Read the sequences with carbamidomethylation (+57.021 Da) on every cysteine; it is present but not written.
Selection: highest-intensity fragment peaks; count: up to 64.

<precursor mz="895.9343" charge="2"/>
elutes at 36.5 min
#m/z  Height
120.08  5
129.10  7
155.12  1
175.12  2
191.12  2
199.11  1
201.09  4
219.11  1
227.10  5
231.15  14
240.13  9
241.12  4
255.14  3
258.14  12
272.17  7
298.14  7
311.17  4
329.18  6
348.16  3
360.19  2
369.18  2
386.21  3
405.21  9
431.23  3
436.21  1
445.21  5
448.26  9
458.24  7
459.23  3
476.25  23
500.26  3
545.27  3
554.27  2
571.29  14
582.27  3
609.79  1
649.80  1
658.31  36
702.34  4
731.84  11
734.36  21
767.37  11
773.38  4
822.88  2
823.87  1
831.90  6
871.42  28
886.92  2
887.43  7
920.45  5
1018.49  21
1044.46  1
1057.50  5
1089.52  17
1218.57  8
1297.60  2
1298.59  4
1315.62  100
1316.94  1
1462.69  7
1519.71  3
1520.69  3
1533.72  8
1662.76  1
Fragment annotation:
ion	m/z
y1 +R	175.12
y2 +P	272.17
y3 +N	386.21
y4 +N	500.26
y5 +A	571.29
y6 +Y	734.36
y7 +H	871.42
y7 2+	436.21
y8 +F	1018.49
y9 +A	1089.52
y9 2+	545.27
y10 +E	1218.57
y10 2+	609.79
y11 +P	1315.62
y11 2+	658.31
y12 +F	1462.69
y12 2+	731.84
y13 +A	1533.72
y13 2+	767.37
y14 +E	1662.76
b2 +KE	258.14
b3 +A	329.18
b4 +F	476.25
b6 +PE	702.34
b7 +A	773.38
b8 +F	920.45
b9 +H	1057.50
b13	1519.71
y2-NH3	255.14
y3-NH3	369.18
y5-NH3	554.27
y11-H2O	1297.60
y11-NH3	1298.59
y11-NH3 2+	649.80
y14-H2O 2+	822.88
b2-H2O	240.13
b2-NH3	241.12
b3-H2O	311.17
b4-H2O	458.24
a4	448.26
parent-H2O 2+	886.92
parent-NH3 2+	887.43
internal-AF-CO	191.12
internal-PE-CO	199.11
internal-EA	201.09
internal-AF	219.11
internal-PE	227.10
internal-PEA	298.14
internal-EAF	348.16
internal-EAFP	445.21
internal-PEAFH	582.27
Imm-F	120.08
Candidate peptides:
1) KEAFPEAFHYANNPR	confident, 99%
Modifications: none
Theoretical neutral mass: 1789.8536 Da
Mass error: +0.2 ppm
Share of listed intensity explained: 90%
Bond coverage: 14 of 14
Source protein: Ectonucleotide pyrophosphatase/phosphodiesterase family member 7 (ENPP7, Q6UWV6)
Residues: 312-326
Taxon: Homo sapiens
Stretches of unproven order: none

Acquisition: This sample is of Homo sapiens origin. Protease used: trypsin. Fragmentation method: HCD.